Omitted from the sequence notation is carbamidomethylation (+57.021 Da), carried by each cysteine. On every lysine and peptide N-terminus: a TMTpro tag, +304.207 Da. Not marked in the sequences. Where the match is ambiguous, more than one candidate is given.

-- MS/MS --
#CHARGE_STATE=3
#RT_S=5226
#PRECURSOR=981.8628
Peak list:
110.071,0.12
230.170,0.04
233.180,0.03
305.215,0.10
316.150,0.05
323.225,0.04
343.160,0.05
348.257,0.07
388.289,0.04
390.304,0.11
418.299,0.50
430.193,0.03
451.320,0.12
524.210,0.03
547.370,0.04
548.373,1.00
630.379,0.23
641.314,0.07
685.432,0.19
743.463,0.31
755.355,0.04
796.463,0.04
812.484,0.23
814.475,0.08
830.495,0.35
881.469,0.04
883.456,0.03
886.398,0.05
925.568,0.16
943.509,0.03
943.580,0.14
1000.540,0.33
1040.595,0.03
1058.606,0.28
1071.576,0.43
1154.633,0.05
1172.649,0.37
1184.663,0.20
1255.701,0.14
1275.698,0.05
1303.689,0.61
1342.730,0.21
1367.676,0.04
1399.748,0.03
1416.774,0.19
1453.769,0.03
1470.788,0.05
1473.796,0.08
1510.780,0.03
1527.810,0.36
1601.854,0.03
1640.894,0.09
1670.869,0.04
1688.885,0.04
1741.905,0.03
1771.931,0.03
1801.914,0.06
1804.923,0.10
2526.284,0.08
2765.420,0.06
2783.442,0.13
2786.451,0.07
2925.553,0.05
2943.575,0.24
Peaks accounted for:
  451.320 y1 +K
  548.373 y2 +P
  685.432 y3 +H
  814.475 y4 +E
  943.509 y5 +E
  1000.540 y6 +G
  1071.576 y7 +A
  1184.663 y8 +I
  1255.701 y9 +A
  1342.730 y10 +S
  1470.788 y11 +Q
  1527.810 y12 +G
  1640.894 y13 +I
  1771.931 y14 +M
  2526.284 y21
  418.299 b1 +L
  630.379 b3 +PD
  743.463 b4 +L
  830.495 b5 +S
  943.580 b6 +L
  1058.606 b7 +D
  1172.649 b8 +N
  1303.689 b9 +M
  1416.774 b10 +I
  1473.796 b11 +G
  1601.854 b12 +Q
  1688.885 b13 +S
  796.463 y4-18
  1453.769 y11-17
  1510.780 y12-17
  812.484 b5-18
  925.568 b6-18
  1040.595 b7-18
  1154.633 b8-18
  1399.748 b10-17
  1670.869 b13-18
  1741.905 b14-18
  390.304 a1
  1275.698 a9
  2943.575 p
  316.150 int DLS
  343.160 int LDN
  430.193 int SLDN
  641.314 int PDLSLD
  110.071 imm. H
  305.215 tag ion
Possible sequences:
  LPDLSLDNMIGQSAIAGEEHPK, 99%
Mods: only the fixed ones
Precursor error: -0.1 ppm
Share of listed intensity explained: 89%
Backbone bonds with an ion: 20 of 21
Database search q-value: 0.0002
From protein: WD repeat domain 11 (Wdr11, A0A8I6ACB1)
Residues: 422-443
Organism: Rattus norvegicus
Residues whose order the peaks leave open: P2-D3

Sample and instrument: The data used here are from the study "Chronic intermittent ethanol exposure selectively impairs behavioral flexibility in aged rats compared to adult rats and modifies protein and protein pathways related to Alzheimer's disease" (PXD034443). This one is from Rattus norvegicus. Recorded for this sample: material: hippocampus; time: aged (70 weeks old at start); tmt mix: ethanol gavage and water gavage rats; fraction: 4. The sample was digested using trypsin. Acquisition was done on Q Exactive HF.